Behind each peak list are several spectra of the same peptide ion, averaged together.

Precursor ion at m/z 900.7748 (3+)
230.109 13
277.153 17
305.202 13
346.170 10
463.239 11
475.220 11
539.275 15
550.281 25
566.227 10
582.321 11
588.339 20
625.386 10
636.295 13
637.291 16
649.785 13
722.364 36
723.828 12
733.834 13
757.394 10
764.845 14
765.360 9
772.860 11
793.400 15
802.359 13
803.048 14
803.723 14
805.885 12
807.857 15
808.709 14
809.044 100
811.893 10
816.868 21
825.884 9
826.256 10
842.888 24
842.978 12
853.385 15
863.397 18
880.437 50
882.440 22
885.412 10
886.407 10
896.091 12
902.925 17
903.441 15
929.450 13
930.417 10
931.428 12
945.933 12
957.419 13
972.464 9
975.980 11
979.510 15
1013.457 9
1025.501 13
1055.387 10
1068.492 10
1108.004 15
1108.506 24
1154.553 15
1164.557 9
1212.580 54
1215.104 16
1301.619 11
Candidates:
1. LYPLTSLDEEKEESSVSAATSTSAGK	90%
Bond coverage: 10 of 25
Assignments: 463.24: y5, 550.28: y6, 722.36: y8, 793.40: y9, 880.44: y10, 979.51: y11, 1013.46: y20++, 1212.58: y24++, 277.15: b2, 588.34: b5, 1025.50: b19++, 863.40: y10-NH3, 825.88: y17-H2O++, 765.36: b13-H2O++, 945.93: b17-NH3++, 230.11: SAA internal

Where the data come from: Sample species: Zea mays. The experiment used CID for fragmentation.